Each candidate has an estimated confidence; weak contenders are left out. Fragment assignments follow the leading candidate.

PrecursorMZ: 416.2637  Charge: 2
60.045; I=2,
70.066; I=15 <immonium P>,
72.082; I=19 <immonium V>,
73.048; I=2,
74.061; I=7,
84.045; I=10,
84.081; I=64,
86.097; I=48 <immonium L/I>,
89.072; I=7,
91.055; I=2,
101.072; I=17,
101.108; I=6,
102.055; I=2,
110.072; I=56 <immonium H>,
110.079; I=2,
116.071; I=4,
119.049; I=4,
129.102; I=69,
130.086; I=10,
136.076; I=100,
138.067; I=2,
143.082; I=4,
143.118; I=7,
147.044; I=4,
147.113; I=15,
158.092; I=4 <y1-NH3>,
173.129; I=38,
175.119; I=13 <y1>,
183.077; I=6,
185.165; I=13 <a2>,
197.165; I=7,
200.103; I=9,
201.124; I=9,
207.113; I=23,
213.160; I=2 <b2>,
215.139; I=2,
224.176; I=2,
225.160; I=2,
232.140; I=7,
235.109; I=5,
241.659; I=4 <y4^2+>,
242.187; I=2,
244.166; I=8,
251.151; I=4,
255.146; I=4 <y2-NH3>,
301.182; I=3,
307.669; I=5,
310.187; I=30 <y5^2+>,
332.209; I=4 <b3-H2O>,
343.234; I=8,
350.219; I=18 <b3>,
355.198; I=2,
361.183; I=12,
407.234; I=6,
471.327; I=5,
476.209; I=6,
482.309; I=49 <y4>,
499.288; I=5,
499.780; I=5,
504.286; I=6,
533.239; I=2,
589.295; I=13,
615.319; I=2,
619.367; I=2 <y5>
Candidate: VLHPLPR - 0.65

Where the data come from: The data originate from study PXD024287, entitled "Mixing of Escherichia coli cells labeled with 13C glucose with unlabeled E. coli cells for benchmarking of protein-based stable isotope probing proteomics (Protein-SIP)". Organism(s): Escherichia coli. Experimental condition: strain: K-12; material: cell pellet; medium: M9 minimal medium with glucose. Digestion protease: trypsin. Instrument used: Q Exactive Plus. Fragmentation used: HCD.